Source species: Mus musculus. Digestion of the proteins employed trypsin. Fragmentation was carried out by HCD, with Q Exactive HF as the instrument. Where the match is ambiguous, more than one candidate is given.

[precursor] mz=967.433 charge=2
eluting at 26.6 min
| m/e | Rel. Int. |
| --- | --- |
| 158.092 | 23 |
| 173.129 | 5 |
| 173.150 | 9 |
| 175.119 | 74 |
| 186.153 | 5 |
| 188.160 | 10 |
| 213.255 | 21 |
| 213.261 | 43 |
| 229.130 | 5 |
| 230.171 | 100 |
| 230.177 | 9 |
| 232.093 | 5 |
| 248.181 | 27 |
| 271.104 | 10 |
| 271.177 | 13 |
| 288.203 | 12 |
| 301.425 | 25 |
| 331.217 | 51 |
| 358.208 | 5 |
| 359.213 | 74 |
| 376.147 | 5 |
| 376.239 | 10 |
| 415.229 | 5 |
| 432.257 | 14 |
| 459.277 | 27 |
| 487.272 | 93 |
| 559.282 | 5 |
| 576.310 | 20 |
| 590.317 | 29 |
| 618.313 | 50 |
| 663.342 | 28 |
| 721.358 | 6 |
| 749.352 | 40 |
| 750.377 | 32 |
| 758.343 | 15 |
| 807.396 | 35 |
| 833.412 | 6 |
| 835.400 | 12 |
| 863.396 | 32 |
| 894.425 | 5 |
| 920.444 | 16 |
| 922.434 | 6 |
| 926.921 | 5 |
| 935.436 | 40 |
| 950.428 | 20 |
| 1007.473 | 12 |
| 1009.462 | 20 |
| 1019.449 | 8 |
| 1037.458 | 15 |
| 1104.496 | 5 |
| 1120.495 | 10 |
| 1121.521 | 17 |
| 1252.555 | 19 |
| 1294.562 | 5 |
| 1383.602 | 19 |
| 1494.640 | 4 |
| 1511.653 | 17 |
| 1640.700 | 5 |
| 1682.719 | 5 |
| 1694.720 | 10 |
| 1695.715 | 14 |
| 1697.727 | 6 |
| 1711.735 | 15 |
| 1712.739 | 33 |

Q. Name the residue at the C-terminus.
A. Residue: arginine (R).

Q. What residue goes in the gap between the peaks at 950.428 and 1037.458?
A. The gap amounts to 87.030; the matching residue is serine (S) at residue mass 87.032.

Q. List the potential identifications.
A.
- (tmt)-EQMMNSSM(ox)SSGSGSLR | 99%

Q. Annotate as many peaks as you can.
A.
158.092 → y1-NH3
175.119 → y1
230.171 → tag ion
232.093 → int(SSG)
271.177 → y2-NH3
288.203 → y2
331.217 → a1
358.208 → y3-NH3
359.213 → b1
415.229 → y4-NH3
432.257 → y4
459.277 → a2
487.272 → b2
559.282 → y6-NH3
576.310 → y6
590.317 → a3
618.313 → b3
663.342 → y7
721.358 → a4
749.352 → b4
750.377 → y8
833.412 → y9-CH4SO
835.400 → a5
863.396 → b5
920.444 → y10-CH4SO
922.434 → a6
935.436 → prec-CH4SO++
950.428 → b6
1007.473 → y11-CH4SO
1009.462 → a7
1019.449 → b7-H2O
1037.458 → b7
1120.495 → b8-CH4SO
1121.521 → y12-CH4SO
1252.555 → y13-CH4SO
1294.562 → b10-CH4SO
1383.602 → y14-CH4SO
1511.653 → y15-CH4SO

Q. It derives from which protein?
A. Disks large homolog 3 (Dlg3, P70175), residues 500 to 515.

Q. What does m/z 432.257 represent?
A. Assignment for m/z 432.257: y4, i.e. the last 4 residues (GSLR), charge 1+.